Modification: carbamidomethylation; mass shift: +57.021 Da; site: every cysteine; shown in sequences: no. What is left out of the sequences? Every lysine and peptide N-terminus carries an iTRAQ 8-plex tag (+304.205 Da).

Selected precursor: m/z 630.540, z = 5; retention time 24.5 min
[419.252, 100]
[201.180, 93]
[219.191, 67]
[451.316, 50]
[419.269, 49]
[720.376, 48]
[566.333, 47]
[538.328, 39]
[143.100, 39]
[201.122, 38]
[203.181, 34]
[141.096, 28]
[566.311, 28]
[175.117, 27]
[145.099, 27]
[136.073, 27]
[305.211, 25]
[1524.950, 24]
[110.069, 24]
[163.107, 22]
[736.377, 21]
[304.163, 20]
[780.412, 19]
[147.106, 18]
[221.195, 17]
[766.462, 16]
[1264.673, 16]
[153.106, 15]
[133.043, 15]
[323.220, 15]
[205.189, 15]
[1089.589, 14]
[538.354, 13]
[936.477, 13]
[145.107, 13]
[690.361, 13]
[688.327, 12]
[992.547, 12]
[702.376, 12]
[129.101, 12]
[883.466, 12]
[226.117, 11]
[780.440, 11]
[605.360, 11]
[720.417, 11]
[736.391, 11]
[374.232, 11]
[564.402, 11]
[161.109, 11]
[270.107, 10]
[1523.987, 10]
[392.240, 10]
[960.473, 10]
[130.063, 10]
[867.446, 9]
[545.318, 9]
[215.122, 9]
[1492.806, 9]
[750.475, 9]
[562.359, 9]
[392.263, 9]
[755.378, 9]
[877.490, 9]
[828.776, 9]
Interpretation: NFVDISKEDLDLGDKNEER [0.99]
Elemental formula: C115[13C]21H222N35[15N]3O46; Theoretical neutral mass: 3147.6816 Da; Cleavages seen: 9 of 18; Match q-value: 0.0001; Observed mass: 3147.664 Da
Fragment matches: 175.12 y1, 304.16 y2, 305.21 intact tag, 419.25 b1, 538.33 a2, 566.33 b2, 605.36 int GDK, 690.36 y9 2+, 780.41 b4, 828.78 y16 3+, 1264.67 y8, 1492.81 y10

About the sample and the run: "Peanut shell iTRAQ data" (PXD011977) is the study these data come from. The sample under study is from Arachis hypogaea. Sample conditions: run type: fraction series; material: shell; extract: high-pH reversed-phase peptide fraction; itraq channels: mixed treatment conditions. Proteins were cut into peptides with trypsin. Measurements were performed with TripleTOF 5600 as the instrument.